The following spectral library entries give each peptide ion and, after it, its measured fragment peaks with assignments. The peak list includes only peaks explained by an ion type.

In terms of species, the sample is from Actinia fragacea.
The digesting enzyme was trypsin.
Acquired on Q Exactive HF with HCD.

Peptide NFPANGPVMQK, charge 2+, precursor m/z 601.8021
101.0711 4 immonium Q
104.0529 4 immonium M
120.0807 44 immonium F
129.1020 20 y_1-H2O
130.0860 4 y_1-NH3
141.1017 15 int(PA-CO)
147.1123 13 y_1
169.0965 18 int(PA)
234.1230 100 a_2
258.1441 8 y_2-NH3
260.1059 4 int(MQ)
262.1179 8 b_2
275.1701 8 y_2
283.1396 10 int(PAN)
340.1613 4 int(PANG)
359.1698 4 b_3
406.2099 14 y_3
462.7327 7 y_9-NH3(2+)
471.2459 32 y_9(2+)
536.2794 9 int(PANGPV)
659.3523 20 y_6
756.3662 6 y_7-NH3
773.3942 27 y_7
844.4327 29 y_8
924.4553 5 y_9-NH3
941.4836 67 y_9
Estimated confidence: firm

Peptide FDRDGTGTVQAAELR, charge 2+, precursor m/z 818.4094
120.0812 22 immonium F
175.1193 39 y_1
271.1768 10 y_2-NH3
288.2035 63 y_2
419.2047 8 b_3
534.2298 25 b_4
559.3193 5 y_5
687.3606 100 y_13(2+)
786.4379 5 y_7
809.4009 31 precursor-H2O(2+)
944.5121 13 y_9
1077.4896 5 b_10
1102.5828 25 y_11
1199.5950 8 y_12-H2O
1217.6161 12 y_12
1320.6110 7 a_13
1321.6190 7 a_13 isotope
1348.6124 41 b_13
1461.6991 10 b_14
Estimated confidence: firm

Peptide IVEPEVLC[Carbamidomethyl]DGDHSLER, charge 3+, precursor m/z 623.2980
102.0550 43 immonium E
110.0712 21 immonium H
175.1185 24 y_1
185.1642 100 a_2
213.1590 73 b_2
326.1687 32 int(VEP)
504.2764 11 y_4
509.5681 25 y_13(3+)
544.7234 29 y_9(2+)
601.2653 32 y_10(2+)
641.3334 25 y_5
650.7983 22 y_11(2+)
763.8455 44 y_13(2+)
813.3792 26 y_7
819.3565 16 y_14-H2O(2+)
928.4087 38 y_8
1088.4410 55 y_9
1201.5211 36 y_10
Estimated confidence: firm